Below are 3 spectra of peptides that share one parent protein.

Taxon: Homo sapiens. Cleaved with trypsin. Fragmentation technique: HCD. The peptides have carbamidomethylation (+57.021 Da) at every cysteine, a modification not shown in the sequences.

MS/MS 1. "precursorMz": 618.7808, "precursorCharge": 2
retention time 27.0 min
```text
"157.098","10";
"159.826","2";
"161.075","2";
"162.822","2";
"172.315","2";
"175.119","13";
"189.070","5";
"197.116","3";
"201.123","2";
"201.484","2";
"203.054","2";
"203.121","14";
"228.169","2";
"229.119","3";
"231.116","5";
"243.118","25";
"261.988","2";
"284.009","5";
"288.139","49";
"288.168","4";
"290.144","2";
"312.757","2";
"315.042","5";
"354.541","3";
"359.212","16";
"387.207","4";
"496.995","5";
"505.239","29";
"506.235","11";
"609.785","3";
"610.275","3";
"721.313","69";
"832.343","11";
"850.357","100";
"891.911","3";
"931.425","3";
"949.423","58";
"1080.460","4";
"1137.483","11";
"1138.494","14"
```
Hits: {"VGMVETN[Deamidated]SQDR": "98%"}
Assigned peaks: 175.119 y1 | 290.144 y2 | 505.239 y4 | 721.313 y6 | 850.357 y7 | 949.423 y8 | 1080.460 y9 | 1137.483 y10 | 157.098 b2 | 288.139 b3 | 387.207 b4 | 832.343 y7-H2O | 931.425 y8-H2O | 359.212 a4 | 610.275 p-NH3(2+) | 161.075 internal-GM-CO | 189.070 internal-GM | 201.123 internal-VE-CO | 203.121 internal-MV-CO | 229.119 internal-VE | 231.116 internal-MV | 1138.494 y10 iso1

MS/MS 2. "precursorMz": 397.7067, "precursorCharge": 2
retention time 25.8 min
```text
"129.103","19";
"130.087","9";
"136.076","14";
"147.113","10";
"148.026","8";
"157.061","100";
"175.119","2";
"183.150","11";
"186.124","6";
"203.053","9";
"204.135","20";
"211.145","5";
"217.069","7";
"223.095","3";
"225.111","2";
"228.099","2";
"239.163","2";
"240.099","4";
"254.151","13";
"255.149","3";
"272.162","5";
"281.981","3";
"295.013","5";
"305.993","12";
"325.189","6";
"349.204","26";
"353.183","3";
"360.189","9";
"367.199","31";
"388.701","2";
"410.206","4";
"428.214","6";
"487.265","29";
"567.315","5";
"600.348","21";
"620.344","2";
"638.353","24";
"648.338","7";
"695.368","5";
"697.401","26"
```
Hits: {"[Acetyl]-GGASIYGK": "99%"}
Assigned peaks: 147.113 y1 | 204.135 y2 | 367.199 y3 | 567.315 y5 | 638.353 y6 | 695.368 y7 | 157.061 b2 | 228.099 b3 | 428.214 b5 | 129.103 y1-H2O | 130.087 y1-NH3 | 186.124 y2-H2O | 620.344 y6-H2O | 410.206 b5-H2O | 388.701 p-H2O(2+) | 254.151 internal-ASI-H2O | 272.162 internal-ASI | 136.076 imm. Y

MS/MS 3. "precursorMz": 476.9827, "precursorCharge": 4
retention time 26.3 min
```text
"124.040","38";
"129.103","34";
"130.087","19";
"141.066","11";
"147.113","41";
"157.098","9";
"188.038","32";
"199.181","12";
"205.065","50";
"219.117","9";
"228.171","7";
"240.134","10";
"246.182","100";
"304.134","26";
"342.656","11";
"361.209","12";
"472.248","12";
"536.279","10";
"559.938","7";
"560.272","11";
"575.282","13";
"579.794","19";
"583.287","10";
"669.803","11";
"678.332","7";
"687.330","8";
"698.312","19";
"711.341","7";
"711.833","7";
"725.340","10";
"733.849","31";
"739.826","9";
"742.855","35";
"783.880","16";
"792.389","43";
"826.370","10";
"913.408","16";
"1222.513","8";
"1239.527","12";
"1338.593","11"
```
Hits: {"VGM[Oxidation]VETNSQDRPVDDVK": "99%"}
Assigned peaks: 147.113 y1 | 246.182 y2 | 361.209 y3 | 472.248 y8(2+) | 536.279 y9(2+) | 579.794 y10(2+) | 157.098 b2 | 304.134 b3 | 130.087 y1-NH3 | 228.171 y2-H2O | 678.332 y12-H2O(2+) | 742.855 y13-H2O(2+) | 792.389 y14-H2O(2+) | 240.134 b3-CH4SO | 129.103 a2 | 205.065 internal-GM[Oxidation]

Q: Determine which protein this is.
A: Peptidyl-prolyl cis-trans isomerase-like 1 (PPIL1, Q9Y3C6).

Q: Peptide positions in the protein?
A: GGASIYGK (73-80), VGMVETNSQDR (142-152), VGMVETNSQDRPVDDVK (142-158).

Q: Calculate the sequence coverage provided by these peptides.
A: 15% of the sequence (25 out of 166 residues).